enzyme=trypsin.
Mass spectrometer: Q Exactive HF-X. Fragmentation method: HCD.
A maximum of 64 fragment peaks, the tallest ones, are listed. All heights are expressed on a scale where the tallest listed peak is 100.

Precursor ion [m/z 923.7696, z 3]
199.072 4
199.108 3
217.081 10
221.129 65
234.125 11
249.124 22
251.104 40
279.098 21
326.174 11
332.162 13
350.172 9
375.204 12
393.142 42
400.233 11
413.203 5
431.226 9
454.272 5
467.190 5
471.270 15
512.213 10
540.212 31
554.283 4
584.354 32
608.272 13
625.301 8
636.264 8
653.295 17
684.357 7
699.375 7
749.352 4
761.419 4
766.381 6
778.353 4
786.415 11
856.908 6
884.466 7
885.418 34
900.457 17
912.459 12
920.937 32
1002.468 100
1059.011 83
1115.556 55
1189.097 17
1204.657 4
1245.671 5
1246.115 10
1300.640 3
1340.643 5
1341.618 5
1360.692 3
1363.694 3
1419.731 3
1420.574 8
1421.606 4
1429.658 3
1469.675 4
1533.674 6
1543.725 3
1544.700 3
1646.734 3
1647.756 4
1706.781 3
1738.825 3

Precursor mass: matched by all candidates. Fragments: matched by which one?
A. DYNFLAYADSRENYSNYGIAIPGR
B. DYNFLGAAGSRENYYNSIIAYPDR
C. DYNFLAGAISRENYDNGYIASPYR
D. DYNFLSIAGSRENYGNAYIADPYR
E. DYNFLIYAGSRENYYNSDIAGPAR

Which one? E, DYNFLIYAGSRENYYNSDIAGPAR. Matched b and y ions stand at 8 for A, 8 for B, 8 for C, 8 for D and 23 for E.

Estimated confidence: 0.99
What each peak is:
251.104: a2
279.098: b2
375.204: internal NFL
393.142: b3
400.233: y4
471.270: y5
512.213: a4
540.212: b4
584.354: y6
625.301: a5
636.264: b5-NH3
653.295: b5
699.375: y7
749.352: b6-NH3
766.381: b6
786.415: y8
856.908: y15 2+
885.418: y16 2+
900.457: y9
920.937: y17 2+
1002.468: y18 2+
1059.011: y19 2+
1115.556: y20 2+
1189.097: y21 2+
1246.115: y22 2+
1300.640: b11
1469.675: y13
1543.725: b13
1706.781: b14